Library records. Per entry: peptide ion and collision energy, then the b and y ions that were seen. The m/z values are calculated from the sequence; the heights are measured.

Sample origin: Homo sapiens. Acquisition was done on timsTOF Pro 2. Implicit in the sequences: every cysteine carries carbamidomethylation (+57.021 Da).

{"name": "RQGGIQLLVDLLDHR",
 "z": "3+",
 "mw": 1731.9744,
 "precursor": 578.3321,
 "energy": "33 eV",
 "data": [[312.178,26,"y2"],[320.680,54,"b6 2+"],[327.190,56,"y5 2+"],[342.188,50,"b3"],[377.222,41,"b7 2+"],[399.210,40,"b4"],[427.205,46,"y3"],[512.294,34,"b5"],[540.289,47,"y4"],[640.353,58,"b6"],[653.373,75,"y5"],[753.437,70,"b7"],[768.400,42,"y6"],[779.939,52,"b14 2+"],[866.521,40,"b8"],[867.468,100,"y7"],[965.589,19,"b9"],[980.552,78,"y8"],[1080.616,37,"b10"]]}

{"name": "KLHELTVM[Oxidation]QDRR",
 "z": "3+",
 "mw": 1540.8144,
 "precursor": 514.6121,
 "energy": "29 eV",
 "data": [[379.245,56,"b3"],[517.774,100,"y8 2+"],[582.296,65,"y9 2+"],[621.372,51,"b5"],[650.825,62,"y10 2+"],[707.367,87,"y11 2+"],[722.420,19,"b6"],[821.488,54,"b7"],[1034.541,32,"y8"],[1211.609,7,"b10"]]}

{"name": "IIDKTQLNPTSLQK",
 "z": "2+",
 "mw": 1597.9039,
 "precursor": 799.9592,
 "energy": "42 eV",
 "data": [[342.202,64,"b3"],[470.297,34,"b4"],[576.335,91,"y5"],[673.388,80,"y6"],[787.431,100,"y7"],[812.488,70,"b7"],[900.515,72,"y8"],[926.531,59,"b8"],[1129.621,33,"y10"],[1324.747,60,"b12"],[1372.743,64,"y12"]]}

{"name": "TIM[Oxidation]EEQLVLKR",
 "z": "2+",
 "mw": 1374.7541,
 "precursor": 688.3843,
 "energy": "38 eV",
 "data": [[215.139,100,"b2"],[303.214,48,"y2"],[362.174,27,"b3"],[416.298,79,"y3"],[491.217,29,"b4"],[515.366,77,"y4"],[620.260,36,"b5"],[628.450,44,"y5"],[748.318,36,"b6"],[756.509,52,"y6"],[861.402,41,"b7"],[885.552,39,"y7"],[960.471,20,"b8"],[1014.594,32,"y8"],[1161.630,50,"y9"]]}

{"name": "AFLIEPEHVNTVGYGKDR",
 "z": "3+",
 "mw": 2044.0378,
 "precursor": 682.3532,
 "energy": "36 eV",
 "data": [[290.146,72,"y2"],[332.197,54,"b3"],[445.281,49,"b4"],[475.262,49,"y4"],[505.257,100,"y9 2+"],[623.320,55,"y11 2+"],[695.347,36,"y6"],[704.367,46,"b13 2+"],[736.368,76,"y13 2+"],[800.889,51,"y14 2+"],[857.431,85,"y15 2+"],[878.457,58,"b16 2+"],[895.463,23,"y8"],[913.973,30,"y16 2+"],[1009.506,51,"y9"],[1108.575,34,"y10"],[1150.589,40,"b10"],[1245.633,28,"y11"],[1251.637,24,"b11"]]}

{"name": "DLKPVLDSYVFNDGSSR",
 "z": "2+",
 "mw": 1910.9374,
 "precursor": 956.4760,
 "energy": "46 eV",
 "data": [[357.213,51,"b3"],[406.204,36,"y4"],[454.266,15,"b4"],[553.334,44,"b5"],[635.274,48,"y6"],[666.419,18,"b6"],[781.445,36,"b7"],[782.343,100,"y7"],[881.411,39,"y8"],[1044.474,11,"y9"],[1130.609,17,"b10"],[1131.506,38,"y10"],[1246.533,66,"y11"],[1277.678,43,"b11"],[1458.686,10,"y13"],[1555.739,26,"y14"]]}

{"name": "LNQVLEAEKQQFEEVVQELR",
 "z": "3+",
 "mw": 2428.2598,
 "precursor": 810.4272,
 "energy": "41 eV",
 "data": [[228.134,94,"b2"],[356.193,15,"b3"],[417.246,59,"y3"],[455.261,62,"b4"],[545.304,63,"y4"],[568.345,48,"b5"],[641.344,84,"b11 2+"],[644.373,38,"y5"],[697.388,100,"b6"],[714.878,68,"b12 2+"],[743.441,68,"y6"],[766.907,71,"y12 2+"],[831.428,66,"y13 2+"],[843.920,67,"b14 2+"],[866.947,61,"y14 2+"],[872.484,72,"y7"],[897.468,32,"b8"],[931.468,58,"y15 2+"],[988.010,84,"y16 2+"],[1001.526,65,"y8"],[1037.544,46,"y17 2+"],[1071.539,40,"b18 2+"],[1101.574,79,"y18 2+"],[1148.595,44,"y9"],[1153.621,19,"b10"],[1276.653,46,"y10"],[1404.712,47,"y11"]]}

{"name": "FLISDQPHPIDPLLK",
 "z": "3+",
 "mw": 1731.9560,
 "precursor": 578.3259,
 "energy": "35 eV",
 "data": [[470.334,100,"y4"],[680.367,83,"y12 2+"],[680.848,93,"b12 2+"],[736.909,82,"y13 2+"],[737.390,60,"b13 2+"],[795.497,64,"y7"]]}

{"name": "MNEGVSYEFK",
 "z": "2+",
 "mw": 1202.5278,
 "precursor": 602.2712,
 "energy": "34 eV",
 "data": [[423.224,56,"y3"],[432.155,56,"b4"],[586.287,100,"y4"],[618.255,82,"b6"],[673.319,72,"y5"],[772.388,68,"y6"],[829.409,34,"y7"],[958.452,88,"y8"],[1072.495,45,"y9"]]}

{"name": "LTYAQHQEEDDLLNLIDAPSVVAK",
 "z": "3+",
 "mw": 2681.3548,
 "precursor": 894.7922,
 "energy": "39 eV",
 "data": [[317.218,43,"y3"],[416.287,49,"y4"],[503.319,18,"y5"],[577.298,10,"b5"],[600.372,21,"y6"],[620.369,45,"y12 2+"],[665.781,10,"b11 2+"],[671.409,49,"y7"],[714.357,44,"b6"],[722.323,53,"b12 2+"],[778.865,43,"b13 2+"],[786.436,100,"y8"],[835.886,36,"b14 2+"],[892.429,79,"b15 2+"],[899.520,47,"y9"],[948.971,28,"b16 2+"],[971.458,15,"b8"],[1012.604,19,"y10"],[1042.003,26,"b18 2+"],[1126.647,25,"y11"],[1215.528,18,"b10"],[1239.731,21,"y12"],[1330.555,8,"b11"],[1443.639,27,"b12"],[1556.723,22,"b13"]]}